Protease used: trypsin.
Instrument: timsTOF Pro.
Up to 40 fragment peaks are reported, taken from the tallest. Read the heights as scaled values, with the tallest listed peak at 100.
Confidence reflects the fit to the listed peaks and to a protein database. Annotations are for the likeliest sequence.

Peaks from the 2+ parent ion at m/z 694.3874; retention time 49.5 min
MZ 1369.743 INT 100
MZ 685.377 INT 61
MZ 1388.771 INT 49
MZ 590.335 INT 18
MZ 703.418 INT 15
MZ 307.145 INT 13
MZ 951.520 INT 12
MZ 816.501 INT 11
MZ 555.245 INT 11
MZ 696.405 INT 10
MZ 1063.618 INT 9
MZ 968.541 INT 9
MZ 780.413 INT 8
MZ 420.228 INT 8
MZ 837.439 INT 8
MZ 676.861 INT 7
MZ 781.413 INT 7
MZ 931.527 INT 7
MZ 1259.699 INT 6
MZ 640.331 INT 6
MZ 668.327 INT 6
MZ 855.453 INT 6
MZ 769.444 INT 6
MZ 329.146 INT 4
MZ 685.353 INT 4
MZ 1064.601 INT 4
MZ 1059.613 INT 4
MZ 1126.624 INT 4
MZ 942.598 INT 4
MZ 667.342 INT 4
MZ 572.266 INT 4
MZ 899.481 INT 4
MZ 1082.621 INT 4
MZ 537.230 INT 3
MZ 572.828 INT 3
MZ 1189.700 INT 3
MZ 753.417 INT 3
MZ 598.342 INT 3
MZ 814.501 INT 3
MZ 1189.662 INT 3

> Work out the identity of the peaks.
307.145: y2 +C[Carbamidomethyl]K, 420.228: y3 +I, 590.335: y5 +GL, 703.418: y6 +I, 816.501: y7 +L, 931.527: y8 +D, 1059.613: y9 +K, 1259.699: y11 +AE, 329.146: b3 +QAE, 572.266: b5 +KD, 685.353: b6 +L, 855.453: b8 +IG, 968.541: b9 +L, 555.245: b5-NH3, 667.342: b6-H2O, 668.327: b6-NH3, 781.413: b7-NH3, 837.439: b8-H2O, 951.520: b9-NH3, 1063.618: b10-H2O, 1064.601: b10-NH3, 685.377: parent-H2O++

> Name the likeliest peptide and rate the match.
QAEKDLIGLIC[Carbamidomethyl]K
How sure: 0.99
Lower-ranked matches: n/a

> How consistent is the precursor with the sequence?
The deviation from the calculated m/z of 694.3843 is +4.4 ppm.

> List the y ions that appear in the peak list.
y2, y3, y5, y6, y7, y8, y9 and y11.